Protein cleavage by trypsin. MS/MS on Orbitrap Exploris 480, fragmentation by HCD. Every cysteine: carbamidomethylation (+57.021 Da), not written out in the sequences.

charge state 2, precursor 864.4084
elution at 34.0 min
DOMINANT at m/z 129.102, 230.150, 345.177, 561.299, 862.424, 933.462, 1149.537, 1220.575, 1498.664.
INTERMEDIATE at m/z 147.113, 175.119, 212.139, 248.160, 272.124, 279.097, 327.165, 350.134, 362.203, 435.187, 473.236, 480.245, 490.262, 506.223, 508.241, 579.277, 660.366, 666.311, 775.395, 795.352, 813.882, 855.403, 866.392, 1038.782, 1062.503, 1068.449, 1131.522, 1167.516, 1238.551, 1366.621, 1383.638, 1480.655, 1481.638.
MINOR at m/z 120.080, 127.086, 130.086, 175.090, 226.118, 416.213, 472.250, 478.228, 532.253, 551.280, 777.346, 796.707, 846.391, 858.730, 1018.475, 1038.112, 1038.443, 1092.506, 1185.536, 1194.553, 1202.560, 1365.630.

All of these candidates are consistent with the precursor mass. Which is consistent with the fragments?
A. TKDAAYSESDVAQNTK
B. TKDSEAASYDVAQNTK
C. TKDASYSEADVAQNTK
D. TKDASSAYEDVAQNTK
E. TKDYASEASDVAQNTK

E, i.e. TKDYASEASDVAQNTK. Matches (b and y ions) = 20 for A, 17 for B, 20 for C, 18 for D and 27 for E.

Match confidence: firm, 99%
Peak annotations: 129.102 y1-H2O, 130.086 y1-NH3, 147.113 y1, 212.139 b2-H2O, 230.150 b2, 248.160 y2, 279.097 DY internal, 327.165 b3-H2O, 345.177 b3, 350.134 DYA internal, 362.203 y3, 472.250 y4-H2O, 473.236 y4-NH3, 478.228 KDYA internal, 480.245 a4, 490.262 y4, 508.241 b4, 551.280 a5, 561.299 y5, 579.277 b5, 660.366 y6, 666.311 b6, 775.395 y7, 777.346 b7-H2O, 795.352 b7, 813.882 y15^2+, 855.403 precursor-H2O^2+, 862.424 y8, 866.392 b8, 933.462 y9, 1062.503 y10, 1068.449 b10, 1131.522 y11-H2O, 1149.537 y11, 1167.516 b11, 1202.560 y12-H2O, 1220.575 y12, 1238.551 b12, 1365.630 y13-H2O, 1366.621 b13, 1383.638 y13, 1480.655 b14, 1481.638 y14-NH3, 1498.664 y14